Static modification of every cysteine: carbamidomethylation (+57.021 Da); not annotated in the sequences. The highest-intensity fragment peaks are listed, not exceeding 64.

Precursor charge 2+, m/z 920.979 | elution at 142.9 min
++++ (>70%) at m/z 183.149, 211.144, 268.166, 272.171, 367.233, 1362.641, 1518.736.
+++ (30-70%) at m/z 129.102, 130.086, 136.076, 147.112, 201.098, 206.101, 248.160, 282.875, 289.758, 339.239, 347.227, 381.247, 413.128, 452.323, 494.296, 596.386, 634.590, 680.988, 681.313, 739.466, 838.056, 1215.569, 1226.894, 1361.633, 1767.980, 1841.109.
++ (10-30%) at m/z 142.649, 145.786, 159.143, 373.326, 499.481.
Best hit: LPLGVFTNDFQDFVTK
How sure: good
Elemental formula: C87H129N19O25
Matched intensity: 42%
Protein match: Dual specificity mitogen-activated protein kinase kinase 2 (MAP2K2, A0A671WQD6)
Protein positions: 332-347
Organism: Sparus aurata
Neutral mass: 1839.943 Da
Order not fixed by the main ion series: L1-P2, L3-G4, F6-D12
Assignments: 129.102 [y1-H2O] | 130.086 [y1-NH3] | 147.112 [y1] | 183.149 [a2] | 211.144 [b2] | 248.160 [y2] | 268.166 [PLG internal] | 347.227 [y3] | 367.233 [PLGV internal] | 381.247 [b4] | 494.296 [y4] | 681.313 [y11++] | 1361.633 [y11]

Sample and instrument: Organism of origin: Sparus aurata. Recorded for this sample: material: skin mucus; treatment: hypoxia. Enzyme used for proteolysis: trypsin. Spectrometer: Q Exactive.